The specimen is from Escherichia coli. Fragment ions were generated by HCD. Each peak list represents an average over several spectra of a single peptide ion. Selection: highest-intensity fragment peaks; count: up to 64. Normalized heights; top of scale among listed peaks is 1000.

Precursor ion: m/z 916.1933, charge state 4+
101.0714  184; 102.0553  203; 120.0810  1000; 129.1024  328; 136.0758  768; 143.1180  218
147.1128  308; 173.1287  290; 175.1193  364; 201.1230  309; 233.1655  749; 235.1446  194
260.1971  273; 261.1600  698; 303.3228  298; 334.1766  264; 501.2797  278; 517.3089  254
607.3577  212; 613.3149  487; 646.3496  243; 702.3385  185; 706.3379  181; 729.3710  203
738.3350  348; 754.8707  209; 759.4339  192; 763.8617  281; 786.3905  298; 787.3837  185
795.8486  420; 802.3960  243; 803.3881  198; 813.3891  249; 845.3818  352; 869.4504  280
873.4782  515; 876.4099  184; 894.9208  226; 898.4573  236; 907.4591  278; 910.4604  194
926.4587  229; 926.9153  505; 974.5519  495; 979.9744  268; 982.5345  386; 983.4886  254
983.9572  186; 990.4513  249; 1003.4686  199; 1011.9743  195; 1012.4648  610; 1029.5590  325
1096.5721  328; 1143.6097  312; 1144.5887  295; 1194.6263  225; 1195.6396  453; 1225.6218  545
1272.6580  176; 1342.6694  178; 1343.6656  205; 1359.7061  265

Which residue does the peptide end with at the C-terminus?
Lysine, i.e. K.

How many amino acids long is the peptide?
33 amino acid residues.

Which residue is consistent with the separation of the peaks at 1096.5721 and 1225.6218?
The difference is 129.0497, which corresponds to glutamate (E), residue mass 129.0426.

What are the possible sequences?
SLGIHVFDLNEVDSLGIYVDGADEINGHM(+15.99)QM(+15.99)IK (99%)

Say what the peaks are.
147.1128 y1 | 260.1971 y2 | 876.4099 y7 | 990.4513 y8 | 738.3350 y13²⁺ | 795.8486 y14²⁺ | 845.3818 y15²⁺ | 926.9153 y16²⁺ | 1011.9743 y18²⁺ | 201.1230 b2 | 607.3577 b6 | 869.4504 b8 | 982.5345 b9 | 1096.5721 b10 | 1225.6218 b11 | 613.3149 b11²⁺ | 129.1024 y1-H2O | 926.4587 y8-CH4SO | 706.3379 y13-CH4SO²⁺ | 813.3891 y15-CH4SO²⁺ | 894.9208 y16-CH4SO²⁺ | 979.9744 y18-CH4SO²⁺ | 754.8707 b14-H2O²⁺ | 173.1287 a2 | 334.1766 internal GIY | 101.0714 imm(Q) | 102.0553 imm(E) | 120.0810 imm(F) | 136.0758 imm(Y)

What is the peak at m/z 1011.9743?
For m/z 1011.9743, the assignment is y18²⁺: the last 18 residues (GIYVDGADEINGHMQMIK), charge 2+.

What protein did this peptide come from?
Ribose-5-phosphate isomerase A (rpiA, P0A7Z0), residues 62 to 94.